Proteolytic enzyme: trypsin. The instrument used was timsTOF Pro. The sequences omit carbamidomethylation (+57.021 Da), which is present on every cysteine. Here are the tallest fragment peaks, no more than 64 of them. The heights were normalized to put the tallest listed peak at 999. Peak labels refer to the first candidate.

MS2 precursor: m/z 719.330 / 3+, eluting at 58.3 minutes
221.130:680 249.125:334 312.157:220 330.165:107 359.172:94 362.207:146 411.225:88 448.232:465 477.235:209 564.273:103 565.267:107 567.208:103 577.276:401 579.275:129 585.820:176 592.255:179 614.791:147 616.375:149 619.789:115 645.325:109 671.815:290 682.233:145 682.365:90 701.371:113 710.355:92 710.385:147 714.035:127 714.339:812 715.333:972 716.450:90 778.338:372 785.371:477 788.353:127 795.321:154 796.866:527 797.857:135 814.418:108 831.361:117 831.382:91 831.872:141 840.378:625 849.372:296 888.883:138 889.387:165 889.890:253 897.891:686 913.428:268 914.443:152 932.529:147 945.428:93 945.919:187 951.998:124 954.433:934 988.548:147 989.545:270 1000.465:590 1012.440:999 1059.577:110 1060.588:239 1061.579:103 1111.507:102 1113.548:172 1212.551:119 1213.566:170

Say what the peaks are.
448.232	y3
577.276	y4
714.339	y5
785.371	y6
913.428	y7
1000.465	y8
1113.548	y9
614.791	y10++
671.815	y11++
715.333	y12++
796.866	y13++
840.378	y14++
897.891	y15++
954.433	y16++
249.125	b2
362.207	b3
477.235	b4
564.273	b5
788.353	y13-NH3++
831.361	y14-H2O++
831.872	y14-NH3++
888.883	y15-H2O++
889.387	y15-NH3++
945.428	y16-H2O++
945.919	y16-NH3++
221.130	a2
889.890	y15-NH3++ isotope

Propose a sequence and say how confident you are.
TFLDSYSNDLSQAHECIR, 99%

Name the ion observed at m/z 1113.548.
Peak m/z 1113.548 -> y9: the last 9 residues (LSQAHECIR), charge 1+.

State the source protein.
Serine/threonine-protein kinase TOR (EDS130_LOCUS7500, A0A813WG73, Adineta ricciae), residues 2387 to 2404; it is shared, with other genes numbering 7.

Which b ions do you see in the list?
b2, b3, b4 and b5.